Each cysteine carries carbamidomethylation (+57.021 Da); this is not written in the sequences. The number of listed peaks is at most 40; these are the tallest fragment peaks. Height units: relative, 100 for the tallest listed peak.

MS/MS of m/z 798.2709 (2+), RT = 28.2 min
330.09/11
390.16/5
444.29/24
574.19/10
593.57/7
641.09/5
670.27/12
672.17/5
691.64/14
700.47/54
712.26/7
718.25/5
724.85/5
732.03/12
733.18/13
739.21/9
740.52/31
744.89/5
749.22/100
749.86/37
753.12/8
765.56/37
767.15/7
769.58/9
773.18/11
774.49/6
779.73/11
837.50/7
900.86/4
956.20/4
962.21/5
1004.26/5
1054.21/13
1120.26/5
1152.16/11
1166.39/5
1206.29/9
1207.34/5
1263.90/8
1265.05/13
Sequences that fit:
* GCGDS[Phospho]DSS[Phospho]PEPLSK | uncertain, 55%
* GCGDSDS[Phospho]S[Phospho]PEPLSK | uncertain, 40%
These differ only in where the modification sits.
Organism: Mus musculus
Assignments for the leading candidate: y3-NH3 330.09 | b4 390.16 | y4 444.29 | b6-H3PO4 574.19 | y6 670.27 | b6 672.17 | y7-H3PO4 739.21 | parent-H3PO4++ 749.22 | y13++ 769.58 | y7 837.50 | b10-H3PO4 1054.21 | b10 1152.16 | y10 1206.29 | y10 isotope 1207.34

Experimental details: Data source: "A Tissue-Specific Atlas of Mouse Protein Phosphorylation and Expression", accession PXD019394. Taxon: Mus musculus. Sample details: run type: fraction series; material: testis; extract: phosphopeptides, SCX-IMAC enrichment; fraction: 2. Proteolytic enzyme: trypsin. The fragmentation method was CID, and the measurements were made on LTQ Orbitrap. The fragment scans are low resolution (about ±0.5 m/z).